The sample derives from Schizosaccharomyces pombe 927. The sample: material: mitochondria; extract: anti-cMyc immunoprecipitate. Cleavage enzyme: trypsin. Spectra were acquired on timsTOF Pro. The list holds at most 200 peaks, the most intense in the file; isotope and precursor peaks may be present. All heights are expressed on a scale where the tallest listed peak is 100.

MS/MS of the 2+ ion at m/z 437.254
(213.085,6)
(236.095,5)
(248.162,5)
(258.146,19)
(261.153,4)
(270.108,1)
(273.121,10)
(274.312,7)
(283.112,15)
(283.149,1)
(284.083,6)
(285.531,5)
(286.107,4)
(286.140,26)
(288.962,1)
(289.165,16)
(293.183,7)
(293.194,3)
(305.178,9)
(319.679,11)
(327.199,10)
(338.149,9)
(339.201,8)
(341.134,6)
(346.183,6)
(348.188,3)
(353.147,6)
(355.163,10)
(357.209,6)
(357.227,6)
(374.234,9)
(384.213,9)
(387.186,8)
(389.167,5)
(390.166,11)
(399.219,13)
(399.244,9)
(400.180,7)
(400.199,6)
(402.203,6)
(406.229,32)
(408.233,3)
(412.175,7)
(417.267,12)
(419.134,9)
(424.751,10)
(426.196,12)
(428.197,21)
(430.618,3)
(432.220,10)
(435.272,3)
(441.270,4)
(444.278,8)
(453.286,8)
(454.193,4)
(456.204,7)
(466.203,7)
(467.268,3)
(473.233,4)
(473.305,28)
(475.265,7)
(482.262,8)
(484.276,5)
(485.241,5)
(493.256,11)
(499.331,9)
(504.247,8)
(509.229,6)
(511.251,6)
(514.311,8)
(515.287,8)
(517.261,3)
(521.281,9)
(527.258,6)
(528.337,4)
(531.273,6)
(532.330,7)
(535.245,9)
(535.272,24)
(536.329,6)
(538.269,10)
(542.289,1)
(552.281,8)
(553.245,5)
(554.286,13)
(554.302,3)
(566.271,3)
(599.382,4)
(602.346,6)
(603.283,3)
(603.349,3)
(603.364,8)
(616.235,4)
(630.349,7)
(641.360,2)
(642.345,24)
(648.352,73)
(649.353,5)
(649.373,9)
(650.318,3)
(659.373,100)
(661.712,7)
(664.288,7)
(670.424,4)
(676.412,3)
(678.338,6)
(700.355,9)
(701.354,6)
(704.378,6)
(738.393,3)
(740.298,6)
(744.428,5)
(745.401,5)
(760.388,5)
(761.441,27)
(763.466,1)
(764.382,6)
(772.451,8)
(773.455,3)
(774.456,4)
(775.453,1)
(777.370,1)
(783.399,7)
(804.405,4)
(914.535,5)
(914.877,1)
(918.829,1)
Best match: TLGEVLNK
Estimated confidence: very high, 99%
Calculated monoisotopic mass: 872.4967 Da | Cleavages seen: 6 of 7 | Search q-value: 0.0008 | Protein's organism: Schizosaccharomyces pombe
Fragment assignments: 261.153 -> y2; 374.234 -> y3; 473.305 -> y4; 602.346 -> y5; 659.373 -> y6; 772.451 -> y7; 357.209 -> y3-NH3; 641.360 -> y6-H2O; 642.345 -> y6-NH3; 482.262 -> b5-H2O; 603.349 -> y5 isotope; 773.455 -> y7 isotope
Likely interfering peptide: ILIETGTK (2+, m/z 437.77): 305.178 -> y3; 406.229 -> y4; 535.272 -> y5; 648.352 -> y6